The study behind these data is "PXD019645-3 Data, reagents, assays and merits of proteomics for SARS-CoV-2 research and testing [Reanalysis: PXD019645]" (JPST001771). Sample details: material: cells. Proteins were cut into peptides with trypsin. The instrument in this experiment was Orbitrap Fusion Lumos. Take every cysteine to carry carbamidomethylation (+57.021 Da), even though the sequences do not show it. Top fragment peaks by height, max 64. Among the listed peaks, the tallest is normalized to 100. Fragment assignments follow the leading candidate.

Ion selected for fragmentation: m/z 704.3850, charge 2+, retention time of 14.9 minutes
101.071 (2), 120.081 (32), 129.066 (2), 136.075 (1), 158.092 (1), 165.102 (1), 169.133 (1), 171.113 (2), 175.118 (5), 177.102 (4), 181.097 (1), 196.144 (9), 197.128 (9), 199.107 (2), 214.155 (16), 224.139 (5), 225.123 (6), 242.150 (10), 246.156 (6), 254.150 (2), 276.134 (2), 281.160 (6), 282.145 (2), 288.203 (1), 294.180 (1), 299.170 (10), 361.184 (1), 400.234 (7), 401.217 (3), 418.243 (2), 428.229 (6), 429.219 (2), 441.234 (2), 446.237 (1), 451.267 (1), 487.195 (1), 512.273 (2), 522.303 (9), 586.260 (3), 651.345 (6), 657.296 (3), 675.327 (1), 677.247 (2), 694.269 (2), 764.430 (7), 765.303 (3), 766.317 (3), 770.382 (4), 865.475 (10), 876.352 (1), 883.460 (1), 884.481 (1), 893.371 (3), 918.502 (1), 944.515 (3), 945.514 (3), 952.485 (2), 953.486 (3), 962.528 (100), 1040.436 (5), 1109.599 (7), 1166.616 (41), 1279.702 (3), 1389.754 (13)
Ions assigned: 175.118 y1 +R, 288.203 y2 +L, 451.267 y3 +Y, 522.303 y4 +A, 651.345 y5 +E, 764.430 y6 +L, 865.475 y7 +T, 962.528 y8 +P, 1109.599 y9 +F, 1166.616 y10 +G, 1279.702 y11 +L, 242.150 b2 +QL, 299.170 b3 +G, 446.237 b4 +F, 158.092 y1-NH3, 944.515 y8-H2O, 224.139 b2-H2O, 225.123 b2-NH3, 281.160 b3-H2O, 282.145 b3-NH3, 428.229 b4-H2O, 101.071 a1, 214.155 a2, 418.243 a4, 171.113 int LG, 181.097 int PT-H2O, 199.107 int PT, 441.234 int PTLE, 512.273 int PTLEA, 120.081 imm. F, 136.075 imm. Y, 945.514 y8-H2O 13C
ID: QLGFPTLEAYLR (secure, 99%)
PTMs: none; Theoretical neutral mass: 1406.7558 Da; Mass error: -0.3 ppm; Explained intensity: 75%; Measured neutral mass: 1406.755 Da